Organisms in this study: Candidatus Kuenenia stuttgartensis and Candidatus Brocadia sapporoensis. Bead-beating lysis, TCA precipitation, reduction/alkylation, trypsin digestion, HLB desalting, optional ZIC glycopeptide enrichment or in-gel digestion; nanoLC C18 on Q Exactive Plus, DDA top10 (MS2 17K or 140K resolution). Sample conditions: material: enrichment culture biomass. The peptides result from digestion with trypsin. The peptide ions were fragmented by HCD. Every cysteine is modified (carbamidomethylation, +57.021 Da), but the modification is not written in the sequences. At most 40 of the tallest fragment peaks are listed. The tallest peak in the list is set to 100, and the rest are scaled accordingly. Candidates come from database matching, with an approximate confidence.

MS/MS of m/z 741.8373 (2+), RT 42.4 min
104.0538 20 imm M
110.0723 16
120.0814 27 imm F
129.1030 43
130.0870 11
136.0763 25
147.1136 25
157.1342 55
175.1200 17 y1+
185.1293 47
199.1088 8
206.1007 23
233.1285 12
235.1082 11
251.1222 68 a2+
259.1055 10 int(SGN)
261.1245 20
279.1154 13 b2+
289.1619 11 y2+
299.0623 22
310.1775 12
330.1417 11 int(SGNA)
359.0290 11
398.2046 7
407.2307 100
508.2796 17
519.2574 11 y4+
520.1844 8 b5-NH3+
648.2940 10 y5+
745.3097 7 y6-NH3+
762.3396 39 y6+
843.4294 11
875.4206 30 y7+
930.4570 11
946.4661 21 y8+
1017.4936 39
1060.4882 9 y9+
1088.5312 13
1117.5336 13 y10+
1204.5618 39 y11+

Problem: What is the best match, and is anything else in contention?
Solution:
  MFSGNAINETENR	99%

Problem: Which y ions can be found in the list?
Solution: y1, y2, y4, y5, y6, y7, y8, y9, y10 and y11.

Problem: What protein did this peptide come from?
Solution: Glucose-6-phosphate isomerase (gpi, Q1Q0Y3, Kuenenia stuttgartiensis), residues 82 to 94.